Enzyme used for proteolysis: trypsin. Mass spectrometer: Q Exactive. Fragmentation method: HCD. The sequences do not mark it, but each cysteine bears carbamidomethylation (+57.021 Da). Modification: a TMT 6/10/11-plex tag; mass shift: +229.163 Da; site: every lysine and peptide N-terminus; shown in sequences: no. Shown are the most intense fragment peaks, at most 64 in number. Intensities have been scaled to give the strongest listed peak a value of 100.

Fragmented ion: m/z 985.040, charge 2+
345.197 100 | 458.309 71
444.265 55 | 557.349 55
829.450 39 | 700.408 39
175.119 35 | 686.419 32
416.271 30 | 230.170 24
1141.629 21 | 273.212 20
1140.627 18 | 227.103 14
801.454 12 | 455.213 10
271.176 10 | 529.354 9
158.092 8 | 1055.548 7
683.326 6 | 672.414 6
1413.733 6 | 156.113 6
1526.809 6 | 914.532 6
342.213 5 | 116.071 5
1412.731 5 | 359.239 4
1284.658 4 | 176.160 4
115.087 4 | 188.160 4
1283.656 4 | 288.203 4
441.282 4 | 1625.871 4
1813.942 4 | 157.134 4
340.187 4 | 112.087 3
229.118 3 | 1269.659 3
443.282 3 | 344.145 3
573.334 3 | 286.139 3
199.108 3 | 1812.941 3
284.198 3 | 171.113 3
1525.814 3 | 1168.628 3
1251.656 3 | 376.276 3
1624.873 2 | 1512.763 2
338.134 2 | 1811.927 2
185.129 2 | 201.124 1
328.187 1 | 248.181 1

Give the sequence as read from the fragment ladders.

From precursor m/z 985.040 and charge 2+, the neutral mass comes to 1968.065 Da.

y series, read from the C-terminus, starting from water plus a proton (19.018):
y1 175.119: +156.101 = R
y2 288.203: +113.084 = L/I
y3 359.239: +71.036 = A
y4 458.309: +99.070 = V
y5 573.334: +115.025 = D
y6 686.419: +113.085 = L/I
y7 801.454: +115.035 = D
y8 914.532: +113.078 = L/I
y10 1140.627: +226.095 = a gap (could be E + P, in either order)
y11 1269.659: +129.032 = E
y12 1412.731: +143.072 = E(+14.02)
y13 1525.814: +113.083 = L/I
y14 1624.873: +99.059 = V
Delta (MH+ - last y): 344.20 = D with the terminal +229.16

b ions, from the N-terminus, starting at a proton (1.007):
b1 345.197: +344.190 = D with the terminal +229.16
b2 444.265: +99.068 = V
b3 557.349: +113.084 = L/I
b4 700.408: +143.059 = E(+14.02)
b5 829.450: +129.042 = E
b7 1055.548: +226.098 = a gap (could be E + P, in either order)
b8 1168.628: +113.080 = L/I
b9 1283.656: +115.028 = D

Result: DVLE[+14.0157]E<226.098>LDLDVALR, incomplete where a mass is shown. Read L as L or I.

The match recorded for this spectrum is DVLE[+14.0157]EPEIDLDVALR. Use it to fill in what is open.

Gap 226.098 -> PE (226.095)
Total: 1968.062 Da calculated, 1968.065 Da from the precursor.

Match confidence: good, 90%
Identified fragments:
- b1, 345.20
- y4, 458.31
- b2, 444.27
- b3, 557.35
- b5, 829.45
- b4, 700.41
- y1, 175.12
- y6, 686.42
- a2, 416.27
- intact tag, 230.17
- y10 M+1, 1141.63
- y10, 1140.63
- int. EP, 227.10
- y7, 801.45
- int. PEID, 455.21
- y2-NH3, 271.18
- a3, 529.35
- y1-NH3, 158.09
- b7, 1055.55
- int. PEIDLD, 683.33
- a4, 672.41
- y12 M+1, 1413.73
- y8, 914.53
- y3-NH3, 342.21
- y12, 1412.73
- y3, 359.24
- b9 M+1, 1284.66
- b9, 1283.66
- y2, 288.20
- y4-NH3, 441.28
- y14 M+1, 1625.87
- int. AL-CO, 157.13
- int. PEI, 340.19
- imm(R-NH3), 112.09
- int. ID, 229.12
- y11, 1269.66
- int. DLD, 344.15
- y5, 573.33
- int. DVA, 286.14
- int. EP-CO, 199.11
- int. VAL, 284.20
- int. VA, 171.11
- y13, 1525.81
- b8, 1168.63
- y11-H2O, 1251.66
- y14, 1624.87
- int. AL, 185.13
- int. ID-CO, 201.12
- int. LDV, 328.19